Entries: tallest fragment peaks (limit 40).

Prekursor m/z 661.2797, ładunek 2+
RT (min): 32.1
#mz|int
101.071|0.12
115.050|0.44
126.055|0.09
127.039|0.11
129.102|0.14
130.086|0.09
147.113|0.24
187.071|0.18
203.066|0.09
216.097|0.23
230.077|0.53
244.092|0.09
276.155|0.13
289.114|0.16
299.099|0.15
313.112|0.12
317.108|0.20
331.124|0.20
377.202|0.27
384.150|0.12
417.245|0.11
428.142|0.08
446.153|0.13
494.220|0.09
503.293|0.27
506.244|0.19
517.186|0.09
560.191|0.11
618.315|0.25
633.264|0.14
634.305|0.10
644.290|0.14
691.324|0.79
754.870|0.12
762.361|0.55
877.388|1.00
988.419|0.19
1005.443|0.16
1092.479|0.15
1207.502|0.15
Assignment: (carb)-ADSQDAGQETEK 99%
Mods: carbamylation on the N-terminus
Molecular formula: C50H80N16O26
Precursor mass error: +1.4 ppm
Protein's organism: Homo sapiens
Residues whose order the peaks leave open: none
Fragment ions: [(877.39, "y_8"), (691.32, "y_6"), (762.36, "y_7"), (230.08, "b_2"), (115.05, "b_1"), (377.20, "y_3"), (147.11, "y_1"), (216.10, "internal SQ"), (317.11, "b_3"), (331.12, "internal DSQ"), (506.24, "y_4"), (988.42, "y_9-NH3"), (187.07, "internal DA"), (1005.44, "y_9"), (289.11, "a_3"), (1092.48, "y_10"), (1207.50, "y_11"), (299.10, "b_3-H2O"), (129.10, "y_1-H2O"), (446.15, "internal DSQD"), (276.16, "y_2"), (101.07, "Imm-Q"), (313.11, "internal DSQ-H2O"), (560.19, "b_5"), (634.31, "y_5"), (244.09, "internal QD"), (203.07, "internal DS"), (130.09, "y_1-NH3"), (494.22, "y_9-H2O²⁺"), (428.14, "b_4-NH3")]

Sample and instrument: The sample material stems from Homo sapiens. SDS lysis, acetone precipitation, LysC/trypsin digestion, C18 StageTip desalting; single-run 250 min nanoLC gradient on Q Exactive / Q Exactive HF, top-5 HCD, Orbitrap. Conditions of this sample: material: primary fallopian tube epithelial cells. enzyme=trypsin. Fragmentation | HCD.